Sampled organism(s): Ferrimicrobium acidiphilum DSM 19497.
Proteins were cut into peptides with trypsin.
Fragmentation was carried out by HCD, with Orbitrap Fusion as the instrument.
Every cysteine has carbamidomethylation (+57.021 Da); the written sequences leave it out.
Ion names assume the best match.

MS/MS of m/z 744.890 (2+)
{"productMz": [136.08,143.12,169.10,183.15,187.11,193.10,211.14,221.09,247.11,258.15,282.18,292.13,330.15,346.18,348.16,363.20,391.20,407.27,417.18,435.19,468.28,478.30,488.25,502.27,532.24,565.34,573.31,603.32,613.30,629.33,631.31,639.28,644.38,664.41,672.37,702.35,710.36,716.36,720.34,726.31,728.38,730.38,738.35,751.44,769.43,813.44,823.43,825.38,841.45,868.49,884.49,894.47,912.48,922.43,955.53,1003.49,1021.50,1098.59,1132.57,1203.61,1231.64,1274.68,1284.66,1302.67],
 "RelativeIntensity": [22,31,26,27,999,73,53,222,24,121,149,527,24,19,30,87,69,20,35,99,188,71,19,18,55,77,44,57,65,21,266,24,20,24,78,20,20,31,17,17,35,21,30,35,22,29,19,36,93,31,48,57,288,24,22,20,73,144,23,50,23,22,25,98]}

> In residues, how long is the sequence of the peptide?
Length: 15 residues.

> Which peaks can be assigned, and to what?
187.11 = y2, 258.15 = y3, 468.28 = y5, 664.41 = y7, 751.44 = y8, 1098.59 = y11, 221.09 = b2, 292.13 = b3, 391.20 = b4, 488.25 = b5, 738.35 = b7, 825.38 = b8, 922.43 = b9, 1021.50 = b10, 1231.64 = b12, 1302.67 = b13, 169.10 = y2-H2O, 720.34 = b7-H2O, 1003.49 = b10-H2O, 1284.66 = b13-H2O, 193.10 = a2, 363.20 = a4, 710.36 = a7, 1274.68 = a13, 183.15 = int(PL-CO), 211.14 = int(PL), 282.18 = int(PLA), 330.15 = int(PSY-H2O), 348.16 = int(PSY), 407.27 = int(PVPL), 435.19 = int(PSYS), 478.30 = int(PVPLA), 532.24 = int(PSYSP), 631.31 = int(PSYSPV), 136.08 = imm. Y

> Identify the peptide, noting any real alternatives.
GYAVPSYSPVPLAPA
Estimated probability: 0.99

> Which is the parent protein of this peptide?
Periplasmic oligopeptide-binding protein (oppA, A0A0D8FXN5), residues 391 to 405.

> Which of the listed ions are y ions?
y2, y3, y5, y7, y8 and y11.

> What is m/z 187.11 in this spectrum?
At m/z 187.11: y2, corresponding to the last 2 residues (PA), charge 1+.